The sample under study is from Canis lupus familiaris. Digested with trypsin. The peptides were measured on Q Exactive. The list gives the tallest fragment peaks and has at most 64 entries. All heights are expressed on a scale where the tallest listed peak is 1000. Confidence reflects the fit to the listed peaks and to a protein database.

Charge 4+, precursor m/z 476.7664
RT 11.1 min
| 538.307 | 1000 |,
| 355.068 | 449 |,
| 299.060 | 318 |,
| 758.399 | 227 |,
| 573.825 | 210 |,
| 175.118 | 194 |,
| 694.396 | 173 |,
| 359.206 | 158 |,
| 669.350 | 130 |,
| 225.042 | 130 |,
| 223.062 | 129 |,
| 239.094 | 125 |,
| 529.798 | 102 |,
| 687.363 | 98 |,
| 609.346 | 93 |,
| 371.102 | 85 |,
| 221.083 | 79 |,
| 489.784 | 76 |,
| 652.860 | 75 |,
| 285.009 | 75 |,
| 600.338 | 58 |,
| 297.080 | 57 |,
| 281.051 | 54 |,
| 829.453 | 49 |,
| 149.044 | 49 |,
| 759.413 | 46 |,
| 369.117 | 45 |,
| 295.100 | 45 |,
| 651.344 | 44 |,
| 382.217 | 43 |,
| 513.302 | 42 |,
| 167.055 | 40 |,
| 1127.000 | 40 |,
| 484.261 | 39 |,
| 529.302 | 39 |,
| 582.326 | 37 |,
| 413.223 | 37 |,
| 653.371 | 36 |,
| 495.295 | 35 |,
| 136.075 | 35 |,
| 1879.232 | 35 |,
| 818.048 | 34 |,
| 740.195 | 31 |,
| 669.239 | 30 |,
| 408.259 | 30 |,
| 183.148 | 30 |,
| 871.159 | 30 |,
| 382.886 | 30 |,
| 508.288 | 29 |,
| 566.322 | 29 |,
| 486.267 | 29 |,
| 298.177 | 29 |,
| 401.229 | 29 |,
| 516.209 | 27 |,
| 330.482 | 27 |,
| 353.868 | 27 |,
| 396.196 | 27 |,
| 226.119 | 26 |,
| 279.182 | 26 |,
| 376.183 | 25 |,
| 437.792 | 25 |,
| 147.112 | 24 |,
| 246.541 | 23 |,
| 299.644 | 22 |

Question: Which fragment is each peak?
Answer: {"175.118": "y1 +R", "413.223": "y3 +TH", "484.261": "y4 +A", "694.396": "y6 +PI", "489.784": "y8^2+ +QR", "538.307": "y9^2+ +P", "359.206": "y9^3+", "573.825": "y10^2+ +A", "382.886": "y10^3+", "609.346": "y11^2+ +A", "652.860": "y12^2+ +S", "513.302": "b5", "600.338": "b6 +S", "687.363": "b7 +S", "758.399": "b8 +A", "396.196": "y3-17", "529.302": "y9-18^2+", "529.798": "y9-17^2+", "408.259": "b4-18", "495.295": "b5-18", "582.326": "b6-18", "669.350": "b7-18", "226.119": "internal-PQ", "298.177": "internal-PLS", "382.217": "internal-PQR"}

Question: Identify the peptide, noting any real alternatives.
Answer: KPLSSSSAAPQRPIATHR
Assignment confidence: 0.99
Lower-ranked matches: none

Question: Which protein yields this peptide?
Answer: Microtubule-associated protein RP/EB family member 1 (LOC102152698, A0A8C0QEA7), residues 151 to 168; it is shared, with other genes numbering 2.

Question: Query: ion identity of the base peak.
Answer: The peak at m/z 538.307 is y9^2+: the last 9 residues (PQRPIATHR), charge 2+.

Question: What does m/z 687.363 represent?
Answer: That peak, m/z 687.363, is b7: the first 7 residues (KPLSSSS), charge 1+.